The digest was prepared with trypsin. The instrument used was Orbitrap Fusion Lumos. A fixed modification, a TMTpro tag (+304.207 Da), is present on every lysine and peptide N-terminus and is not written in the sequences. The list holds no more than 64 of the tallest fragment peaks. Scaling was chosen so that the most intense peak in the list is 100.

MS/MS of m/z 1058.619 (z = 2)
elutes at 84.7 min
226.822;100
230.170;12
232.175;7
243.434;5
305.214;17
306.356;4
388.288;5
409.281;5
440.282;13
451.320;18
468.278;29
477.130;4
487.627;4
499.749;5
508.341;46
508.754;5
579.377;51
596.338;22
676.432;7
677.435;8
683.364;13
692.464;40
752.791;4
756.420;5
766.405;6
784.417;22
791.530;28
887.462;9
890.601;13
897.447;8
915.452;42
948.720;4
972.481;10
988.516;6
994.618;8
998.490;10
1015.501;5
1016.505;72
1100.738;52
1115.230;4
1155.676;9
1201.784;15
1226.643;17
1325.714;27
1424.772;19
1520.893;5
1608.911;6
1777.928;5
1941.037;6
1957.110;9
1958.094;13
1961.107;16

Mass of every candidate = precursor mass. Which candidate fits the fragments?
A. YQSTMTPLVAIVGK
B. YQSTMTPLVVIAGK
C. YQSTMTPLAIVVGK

B: YQSTMTPLVVIAGK.

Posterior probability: 0.99
Fragment ions: {"tag ion": 305.21, "int. PLVV": 409.28, "a1": 440.28, "y1": 451.32, "b1": 468.28, "y2": 508.34, "y3": 579.38, "b2": 596.34, "b3": 683.36, "y4": 692.46, "a4": 756.42, "b4-H2O": 766.41, "b4": 784.42, "y5": 791.53, "a5": 887.46, "y6": 890.60, "b5-H2O": 897.45, "b5": 915.45, "a6": 988.52, "b6-H2O": 998.49, "b6": 1016.51, "y8": 1100.74, "y9": 1201.78, "b8": 1226.64, "b9": 1325.71, "b10": 1424.77, "y12": 1520.89, "b12": 1608.91}